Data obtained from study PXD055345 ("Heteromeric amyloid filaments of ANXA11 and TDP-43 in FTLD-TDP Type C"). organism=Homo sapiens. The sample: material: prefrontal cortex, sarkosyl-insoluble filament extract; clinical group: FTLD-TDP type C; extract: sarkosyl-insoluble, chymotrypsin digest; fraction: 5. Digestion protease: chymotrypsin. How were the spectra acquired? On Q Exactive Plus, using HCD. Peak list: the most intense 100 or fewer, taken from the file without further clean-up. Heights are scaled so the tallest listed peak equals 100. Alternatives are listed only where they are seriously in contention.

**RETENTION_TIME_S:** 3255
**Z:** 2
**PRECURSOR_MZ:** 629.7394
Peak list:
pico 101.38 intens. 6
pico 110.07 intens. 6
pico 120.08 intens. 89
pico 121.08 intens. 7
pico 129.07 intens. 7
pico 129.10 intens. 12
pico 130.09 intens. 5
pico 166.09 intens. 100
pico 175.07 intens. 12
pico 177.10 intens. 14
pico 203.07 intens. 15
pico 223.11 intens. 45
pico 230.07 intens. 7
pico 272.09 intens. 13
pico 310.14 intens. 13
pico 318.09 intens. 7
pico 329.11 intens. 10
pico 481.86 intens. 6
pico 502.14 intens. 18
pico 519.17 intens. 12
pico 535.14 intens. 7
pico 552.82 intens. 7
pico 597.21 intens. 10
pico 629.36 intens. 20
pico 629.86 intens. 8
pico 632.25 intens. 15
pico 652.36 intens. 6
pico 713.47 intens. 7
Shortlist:
  SSDDNLDSDSGF - confident, 99%
Modifications: none; Calculated mass: 1257.4633 Da; Precursor error: +0.7 ppm; Share of listed intensity explained: 73%; Backbone bonds with an ion: 6 of 11; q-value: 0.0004; Protein: Disks large-associated protein 3 (DLGAP3, O95886); Residues: 262-273; Residues whose order the peaks leave open: D3-N5, D7-D9
Annotated peaks: y1 (166.09); F immonium (120.08); y2 (223.11); b5-NH3 (502.14); internal SD (203.07); b6 (632.25); b3-H2O (272.09); y3 (310.14); b2 (175.07); b5 (519.17); F immonium 13C (121.08); internal SDD (318.09); internal DN (230.07)